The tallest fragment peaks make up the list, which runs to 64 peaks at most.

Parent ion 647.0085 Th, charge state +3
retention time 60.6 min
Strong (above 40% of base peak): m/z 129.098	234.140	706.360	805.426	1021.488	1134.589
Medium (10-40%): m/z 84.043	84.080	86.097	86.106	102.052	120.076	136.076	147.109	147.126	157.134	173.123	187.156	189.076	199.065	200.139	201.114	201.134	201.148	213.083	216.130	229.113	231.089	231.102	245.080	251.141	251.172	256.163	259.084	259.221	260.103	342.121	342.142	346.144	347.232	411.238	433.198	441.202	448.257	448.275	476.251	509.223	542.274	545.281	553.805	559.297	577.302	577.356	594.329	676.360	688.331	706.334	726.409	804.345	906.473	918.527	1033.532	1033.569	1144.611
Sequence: AKFESLTEDLVEETISK
Confidence in the match: 99%
Mods: none | Elemental formula: C85H139N19O32 | Calculated mass: 1937.9834 Da | Mass error: +10.5 ppm | Intensity explained: 43% | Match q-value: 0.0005 | Precursor neutral mass: 1938.004 Da | Residues whose order the peaks leave open: A1-K2, F3-E4, S5-L6, T7-E8, S16-K17
Identified fragments: 84.043 (immonium E-H2O) | 84.080 (immonium K-NH3) | 86.097 (immonium L/I) | 200.139 (b_2+) | 216.130 (y_4-NH3++) | 234.140 (y_2+) | 347.232 (y_3+) | 448.257 (a_4+) | 448.275 (y_4+) | 476.251 (b_4+) | 545.281 (b_5-H2O+) | 676.360 (b_6+) | 706.360 (y_6+) | 805.426 (y_7+) | 906.473 (b_8+) | 918.527 (y_8+) | 1021.488 (b_9+) | 1033.532 (y_9+) | 1134.589 (b_10+)

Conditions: Recorded for this sample: organism: Helicobacter pylori. Digested with trypsin.